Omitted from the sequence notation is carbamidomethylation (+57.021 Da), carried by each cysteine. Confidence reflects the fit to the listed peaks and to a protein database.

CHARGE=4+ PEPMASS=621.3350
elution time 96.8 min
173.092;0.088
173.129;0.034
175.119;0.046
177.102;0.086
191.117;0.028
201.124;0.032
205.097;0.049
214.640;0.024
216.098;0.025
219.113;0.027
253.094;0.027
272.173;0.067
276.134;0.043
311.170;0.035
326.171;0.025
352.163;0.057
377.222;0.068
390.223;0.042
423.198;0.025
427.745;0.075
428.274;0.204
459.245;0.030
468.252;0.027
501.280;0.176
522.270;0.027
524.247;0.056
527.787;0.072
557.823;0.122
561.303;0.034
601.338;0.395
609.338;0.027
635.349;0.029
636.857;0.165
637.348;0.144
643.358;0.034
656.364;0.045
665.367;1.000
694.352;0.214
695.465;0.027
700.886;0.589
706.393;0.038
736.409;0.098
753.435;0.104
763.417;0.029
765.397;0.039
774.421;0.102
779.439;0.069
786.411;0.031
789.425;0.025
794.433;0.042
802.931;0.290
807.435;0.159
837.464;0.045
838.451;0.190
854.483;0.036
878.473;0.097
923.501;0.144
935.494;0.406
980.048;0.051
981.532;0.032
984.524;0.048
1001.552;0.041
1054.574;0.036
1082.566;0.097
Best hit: TAVDHLGIAGFAGASLFTPLDRPR, probability 99%
Modified residues: none | Error: -0.8 ppm | Explained intensity: 90% | Backbone bonds with an ion: 19 of 23 | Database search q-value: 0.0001
Assignments:
mz,ion
175.119,y1
272.173,y2
428.274,y3
214.640,y3 2+
753.435,y6
377.222,y6 2+
854.483,y7
427.745,y7 2+
1001.552,y8
501.280,y8 2+
557.823,y9 2+
601.338,y10 2+
636.857,y11 2+
665.367,y12 2+
700.886,y13 2+
774.421,y14 2+
802.931,y15 2+
838.451,y16 2+
923.501,y18 2+
980.048,y19 2+
794.433,y23 3+
173.092,b2
524.247,b5
694.352,b7
807.435,b8
878.473,b9
935.494,b10
468.252,b10 2+
1082.566,b11
736.409,y6-NH3
837.464,y7-NH3
984.524,y8-NH3
656.364,y12-H2O 2+
789.425,b8-H2O
459.245,b10-H2O 2+
779.439,a8
1054.574,a11
173.129,int. SL-CO
177.102,int. GF-CO
191.117,int. FA-CO
201.124,int. SL
205.097,int. GF
216.098,int. GAS
219.113,int. FA
253.094,int. DH
276.134,int. AGF
326.171,int. PLD
352.163,int. VDH
423.198,int. AVDH

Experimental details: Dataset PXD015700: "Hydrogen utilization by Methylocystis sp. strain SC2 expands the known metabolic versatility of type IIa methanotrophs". Source species: Methylocystis hydrogenophila. Sample details: strain: SC2; material: cells. Proteins were digested with trypsin. Instrument of acquisition: Q Exactive.